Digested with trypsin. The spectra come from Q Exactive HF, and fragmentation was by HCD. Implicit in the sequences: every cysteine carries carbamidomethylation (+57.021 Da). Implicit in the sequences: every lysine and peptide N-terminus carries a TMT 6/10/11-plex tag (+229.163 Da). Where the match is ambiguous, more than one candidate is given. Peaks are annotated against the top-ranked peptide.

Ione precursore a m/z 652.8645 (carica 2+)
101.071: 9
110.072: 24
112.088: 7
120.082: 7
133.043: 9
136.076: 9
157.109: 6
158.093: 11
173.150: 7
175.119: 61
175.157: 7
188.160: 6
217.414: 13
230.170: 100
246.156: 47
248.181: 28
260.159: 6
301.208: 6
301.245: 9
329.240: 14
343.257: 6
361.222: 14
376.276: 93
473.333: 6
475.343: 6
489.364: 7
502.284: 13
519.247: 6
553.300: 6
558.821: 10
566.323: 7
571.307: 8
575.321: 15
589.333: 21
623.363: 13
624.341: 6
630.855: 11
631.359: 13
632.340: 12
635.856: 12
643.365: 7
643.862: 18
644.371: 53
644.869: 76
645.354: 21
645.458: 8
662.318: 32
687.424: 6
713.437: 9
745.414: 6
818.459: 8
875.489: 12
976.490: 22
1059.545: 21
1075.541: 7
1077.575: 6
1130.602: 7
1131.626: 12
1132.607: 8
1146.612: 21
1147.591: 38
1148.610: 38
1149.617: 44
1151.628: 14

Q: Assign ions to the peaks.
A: 230.170 whole tag, 175.119 y1+, 246.156 y2+, 976.490 y10+, 643.862 precursor-H2O++, 329.240 b1+, 875.489 b7+, 158.093 y1-NH3+, 301.245 a1+, 818.459 b6+, 112.088 imm(R-NH3), 1130.602 b10+, 687.424 b5+, 157.109 y1-H2O+

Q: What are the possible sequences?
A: VGTVTMGPSAR, 99%

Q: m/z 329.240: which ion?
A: m/z 329.240 is identified as b1+, representing the first residue (V), charge 1+.

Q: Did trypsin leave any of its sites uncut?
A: No missed cleavages.